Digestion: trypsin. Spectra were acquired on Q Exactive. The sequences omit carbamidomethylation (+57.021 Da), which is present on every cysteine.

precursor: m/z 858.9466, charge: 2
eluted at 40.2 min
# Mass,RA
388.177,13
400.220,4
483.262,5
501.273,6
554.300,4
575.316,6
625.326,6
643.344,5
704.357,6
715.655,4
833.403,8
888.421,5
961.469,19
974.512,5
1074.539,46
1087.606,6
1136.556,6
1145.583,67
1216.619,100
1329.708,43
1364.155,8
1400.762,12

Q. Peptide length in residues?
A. 16 residues long.

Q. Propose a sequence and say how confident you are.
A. TSQALAALQEEASELR
Estimated confidence: very high, 99%
Other contenders: none found

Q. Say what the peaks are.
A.
m/z 388.177: b4
m/z 400.220: y3-NH3
m/z 483.262: b5-H2O
m/z 501.273: b5
m/z 554.300: b6-H2O
m/z 575.316: y5
m/z 625.326: b7-H2O
m/z 643.344: b7
m/z 704.357: y6
m/z 833.403: y7
m/z 961.469: y8
m/z 1074.539: y9
m/z 1145.583: y10
m/z 1216.619: y11
m/z 1329.708: y12
m/z 1400.762: y13

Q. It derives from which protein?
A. Nuclear-pore anchor (NUA, A4GSN8), residues 1105 to 1120 (not unique: other genes encoding it, 2).

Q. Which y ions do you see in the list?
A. y5, y6, y7, y8, y9, y10, y11, y12 and y13.

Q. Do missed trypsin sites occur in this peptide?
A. Missed sites: 0.